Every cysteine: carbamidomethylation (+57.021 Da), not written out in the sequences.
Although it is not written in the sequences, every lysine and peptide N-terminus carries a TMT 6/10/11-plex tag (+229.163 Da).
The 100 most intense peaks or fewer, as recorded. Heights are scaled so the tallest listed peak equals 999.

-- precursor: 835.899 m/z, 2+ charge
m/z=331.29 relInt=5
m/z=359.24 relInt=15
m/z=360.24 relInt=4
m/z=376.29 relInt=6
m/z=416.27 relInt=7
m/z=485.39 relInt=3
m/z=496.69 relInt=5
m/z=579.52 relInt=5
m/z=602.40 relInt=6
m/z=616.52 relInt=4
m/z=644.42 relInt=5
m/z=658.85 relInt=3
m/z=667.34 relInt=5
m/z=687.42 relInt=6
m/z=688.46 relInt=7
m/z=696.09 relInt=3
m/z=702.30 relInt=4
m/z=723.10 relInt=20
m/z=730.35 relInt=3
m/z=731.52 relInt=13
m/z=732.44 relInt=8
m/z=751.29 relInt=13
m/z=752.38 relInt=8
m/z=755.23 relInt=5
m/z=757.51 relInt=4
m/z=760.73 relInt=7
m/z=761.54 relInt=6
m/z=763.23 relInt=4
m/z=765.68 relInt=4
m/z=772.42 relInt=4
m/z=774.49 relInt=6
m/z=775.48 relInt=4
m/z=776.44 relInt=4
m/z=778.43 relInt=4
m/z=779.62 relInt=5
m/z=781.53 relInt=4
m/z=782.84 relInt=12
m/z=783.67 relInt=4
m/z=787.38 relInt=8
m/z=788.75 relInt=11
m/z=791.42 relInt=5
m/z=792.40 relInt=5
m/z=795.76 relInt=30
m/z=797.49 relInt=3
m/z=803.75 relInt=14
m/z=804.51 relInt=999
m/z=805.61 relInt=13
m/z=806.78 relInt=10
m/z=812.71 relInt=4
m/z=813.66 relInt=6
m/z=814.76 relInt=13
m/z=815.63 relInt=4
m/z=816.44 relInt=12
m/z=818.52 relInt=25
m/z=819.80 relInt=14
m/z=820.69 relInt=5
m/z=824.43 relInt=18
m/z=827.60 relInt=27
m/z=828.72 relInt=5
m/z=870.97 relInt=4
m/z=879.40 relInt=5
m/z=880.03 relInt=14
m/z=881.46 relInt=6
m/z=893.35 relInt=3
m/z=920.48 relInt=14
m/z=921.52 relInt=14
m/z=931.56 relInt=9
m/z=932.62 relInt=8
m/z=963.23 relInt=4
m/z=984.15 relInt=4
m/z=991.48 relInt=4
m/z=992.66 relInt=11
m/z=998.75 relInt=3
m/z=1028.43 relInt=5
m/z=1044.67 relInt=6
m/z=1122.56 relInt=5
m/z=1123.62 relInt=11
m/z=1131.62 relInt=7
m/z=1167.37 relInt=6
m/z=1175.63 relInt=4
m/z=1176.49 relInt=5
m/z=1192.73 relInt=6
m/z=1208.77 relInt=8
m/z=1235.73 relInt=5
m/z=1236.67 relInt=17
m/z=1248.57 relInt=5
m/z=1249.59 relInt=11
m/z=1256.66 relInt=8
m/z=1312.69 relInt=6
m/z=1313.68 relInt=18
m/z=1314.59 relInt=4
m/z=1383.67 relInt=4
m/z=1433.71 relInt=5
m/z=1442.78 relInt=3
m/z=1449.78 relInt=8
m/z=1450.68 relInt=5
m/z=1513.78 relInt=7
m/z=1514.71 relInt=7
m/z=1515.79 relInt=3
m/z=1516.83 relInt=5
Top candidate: EGPMFEAM[Oxidation]IMNR (prob. 50%) / EGPMFEAMIM[Oxidation]NR (prob. 40%)
Observed mass: 1669.783 Da
Marked peaks (top candidate): -

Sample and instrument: The sample originates from Homo sapiens. The sample: run type: fraction series; strain: Jurkat; material: cells; health: T-cell acute lymphoblastic leukemia cell line; time: 4 hours; tmt channels: vehicle (DMSO) x3, ALV1 1 µM, ALV2 1 µM; fraction: 12. The digesting enzyme was trypsin. Note that the data were acquired on Orbitrap Fusion Lumos with CID fragmentation. The fragment scans are low resolution (about ±0.5 m/z).